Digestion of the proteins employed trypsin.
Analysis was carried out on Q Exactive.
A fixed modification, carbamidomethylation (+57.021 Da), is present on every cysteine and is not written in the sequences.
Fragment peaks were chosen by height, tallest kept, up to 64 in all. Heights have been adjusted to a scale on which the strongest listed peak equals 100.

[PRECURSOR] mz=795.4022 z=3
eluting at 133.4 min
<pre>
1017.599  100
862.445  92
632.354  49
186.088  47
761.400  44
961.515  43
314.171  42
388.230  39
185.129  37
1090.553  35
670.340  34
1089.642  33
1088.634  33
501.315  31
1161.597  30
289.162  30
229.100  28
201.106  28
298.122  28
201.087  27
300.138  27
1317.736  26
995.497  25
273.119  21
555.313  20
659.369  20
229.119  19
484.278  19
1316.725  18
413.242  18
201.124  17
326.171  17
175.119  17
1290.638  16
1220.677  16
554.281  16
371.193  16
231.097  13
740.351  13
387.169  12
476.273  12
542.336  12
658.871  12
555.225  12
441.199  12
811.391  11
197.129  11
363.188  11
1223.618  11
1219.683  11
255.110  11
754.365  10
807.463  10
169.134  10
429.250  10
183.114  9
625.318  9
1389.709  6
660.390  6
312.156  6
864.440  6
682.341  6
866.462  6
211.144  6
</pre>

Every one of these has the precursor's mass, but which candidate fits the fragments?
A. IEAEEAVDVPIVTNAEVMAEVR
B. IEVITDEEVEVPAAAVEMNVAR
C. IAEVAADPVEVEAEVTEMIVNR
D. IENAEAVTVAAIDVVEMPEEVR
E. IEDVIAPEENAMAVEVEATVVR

The answer is C. A count of matched b and y ions gives 2 for A, 1 for B, 21 for C, 1 for D and 1 for E.

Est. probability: 99%
Explained peaks: y1 +R = 175.119; y2 +N = 289.162; y3 +V = 388.230; y4 +I = 501.315; y5 +M = 632.354; y6 +E = 761.400; y7 +T = 862.445; y8 +V = 961.515; y9 +E = 1090.553; y10 +A = 1161.597; y11 +E = 1290.638; y12 +V = 1389.709; b2 +IA = 185.129; b3 +E = 314.171; b4 +V = 413.242; b5 +A = 484.278; b6 +A = 555.313; b7 +D = 670.340; b9 +PV = 866.462; b10 +E = 995.497; b12 +VE = 1223.618; internal PV-CO = 169.134; internal VT-H2O = 183.114; internal PV = 197.129; internal AE = 201.087; internal VT = 201.124; internal EV = 229.119; internal TE = 231.097; internal DPV = 312.156; internal PVE = 326.171; internal AEVA = 371.193; internal DPVE = 441.199; internal PVEVE = 554.281; internal PVEVEA = 625.318